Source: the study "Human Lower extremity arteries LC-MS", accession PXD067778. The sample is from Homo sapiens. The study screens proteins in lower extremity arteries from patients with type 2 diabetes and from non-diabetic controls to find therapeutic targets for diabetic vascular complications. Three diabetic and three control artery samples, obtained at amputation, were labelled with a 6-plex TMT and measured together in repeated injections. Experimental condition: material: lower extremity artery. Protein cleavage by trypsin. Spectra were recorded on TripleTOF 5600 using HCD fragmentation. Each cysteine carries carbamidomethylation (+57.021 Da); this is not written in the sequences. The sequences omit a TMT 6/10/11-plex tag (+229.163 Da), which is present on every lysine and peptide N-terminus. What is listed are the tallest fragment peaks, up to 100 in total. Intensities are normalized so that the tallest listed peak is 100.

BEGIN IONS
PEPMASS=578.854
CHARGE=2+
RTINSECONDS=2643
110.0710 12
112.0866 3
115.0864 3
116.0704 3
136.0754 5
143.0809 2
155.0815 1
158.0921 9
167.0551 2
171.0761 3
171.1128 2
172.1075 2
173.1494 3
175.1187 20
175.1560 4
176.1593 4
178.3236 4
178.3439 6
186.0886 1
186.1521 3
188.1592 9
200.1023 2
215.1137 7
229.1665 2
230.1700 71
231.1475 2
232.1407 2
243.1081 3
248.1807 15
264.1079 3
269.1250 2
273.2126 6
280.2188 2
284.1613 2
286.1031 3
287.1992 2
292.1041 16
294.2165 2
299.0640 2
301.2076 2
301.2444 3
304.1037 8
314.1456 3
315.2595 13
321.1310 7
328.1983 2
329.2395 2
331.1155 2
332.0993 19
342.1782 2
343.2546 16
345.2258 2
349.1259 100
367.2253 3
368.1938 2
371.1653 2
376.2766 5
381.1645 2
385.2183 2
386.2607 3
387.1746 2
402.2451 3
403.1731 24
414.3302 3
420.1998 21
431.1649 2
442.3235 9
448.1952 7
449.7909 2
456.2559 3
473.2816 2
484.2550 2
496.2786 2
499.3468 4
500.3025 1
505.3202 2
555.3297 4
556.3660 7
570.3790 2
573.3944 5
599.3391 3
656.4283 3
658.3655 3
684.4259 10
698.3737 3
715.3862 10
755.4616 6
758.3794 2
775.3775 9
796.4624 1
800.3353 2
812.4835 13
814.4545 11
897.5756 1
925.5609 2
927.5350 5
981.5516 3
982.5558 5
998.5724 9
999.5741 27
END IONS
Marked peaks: 175.1187 [y1 +R], 232.1407 [y2 +G], 345.2258 [y3 +L], 402.2451 [y4 +G], 473.2816 [y5 +A], 658.3655 [y7 +GQ], 715.3862 [y8 +G], 814.4545 [y9 +V], 343.2546 [b1 +L], 442.3235 [b2 +V], 499.3468 [b3 +G], 556.3660 [b4 +G], 684.4259 [b5 +Q], 755.4616 [b6 +A], 812.4835 [b7 +G], 925.5609 [b8 +L], 158.0921 [y1-NH3], 215.1137 [y2-NH3], 328.1983 [y3-NH3], 385.2183 [y4-NH3], 456.2559 [y5-NH3], 315.2595 [a1], 414.3302 [a2], 656.4283 [a5], 897.5756 [a8], 243.1081 [int(GGQ)], 314.1456 [int(GGQA)], 342.1782 [int(VGGQ)], 112.0866 [R-NH3 immonium], 230.1700 [tag ion]
Sequences that fit:
  LVGGQAGLGR | 99%
Molecular formula: C47[13C]4H90N15[15N]O14
Theoretical neutral mass: 1155.6927 Da
Explained intensity: 36%
Bond coverage: 9 of 9
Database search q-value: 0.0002
From protein: EMILIN-1 (EMILIN1, Q9Y6C2)
Position in protein: 779-788
Precursor neutral mass: 1155.693 Da